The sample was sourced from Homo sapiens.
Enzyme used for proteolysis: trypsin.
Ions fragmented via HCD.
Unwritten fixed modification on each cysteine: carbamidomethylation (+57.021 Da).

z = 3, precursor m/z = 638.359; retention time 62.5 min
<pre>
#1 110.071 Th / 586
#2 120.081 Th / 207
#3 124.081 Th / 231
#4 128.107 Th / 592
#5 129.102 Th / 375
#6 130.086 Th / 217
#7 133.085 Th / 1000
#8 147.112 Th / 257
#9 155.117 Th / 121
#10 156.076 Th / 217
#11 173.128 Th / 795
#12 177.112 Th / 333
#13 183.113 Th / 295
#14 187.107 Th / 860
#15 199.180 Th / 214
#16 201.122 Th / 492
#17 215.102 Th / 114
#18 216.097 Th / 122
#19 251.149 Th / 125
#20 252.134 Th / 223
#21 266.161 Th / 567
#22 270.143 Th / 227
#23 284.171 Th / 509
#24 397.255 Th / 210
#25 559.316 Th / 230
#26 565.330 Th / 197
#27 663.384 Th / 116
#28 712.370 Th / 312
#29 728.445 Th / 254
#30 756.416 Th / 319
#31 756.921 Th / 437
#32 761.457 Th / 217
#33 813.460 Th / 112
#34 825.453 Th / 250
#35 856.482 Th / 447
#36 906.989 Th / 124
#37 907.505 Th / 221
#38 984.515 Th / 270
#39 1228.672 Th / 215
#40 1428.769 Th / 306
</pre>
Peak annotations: 147.112: y(1), 284.171: y(2), 397.255: y(3), 728.445: y(6), 663.384: y(11) 2+, 756.416: y(13) 2+, 906.989: y(16) 2+, 201.122: b(2), 856.482: b(8), 129.102: y(1)-H2O, 130.086: y(1)-NH3, 266.161: y(2)-H2O, 825.453: y(7)-H2O, 183.113: b(2)-H2O, 270.143: b(3)-H2O, 173.128: a(2), 187.107: int VD-CO, 215.102: int VD, 251.149: int IH, 110.071: immonium H, 120.081: immonium F, 756.921: y(13) 2+ isotope
Putative peptide: VTSIADRLNVDFALIHK at M+1
Posterior probability: 0.90
Other possibilities: none in contention
Mods: none | Formula: C86H142N24O25 | Calculated mass: 1911.0578 Da | Protein: Ribose-phosphate pyrophosphokinase 1 (PRPS1, P60891) | Residues: 178-194 | Precursor neutral mass: 1912.055 Da (M+1 peak)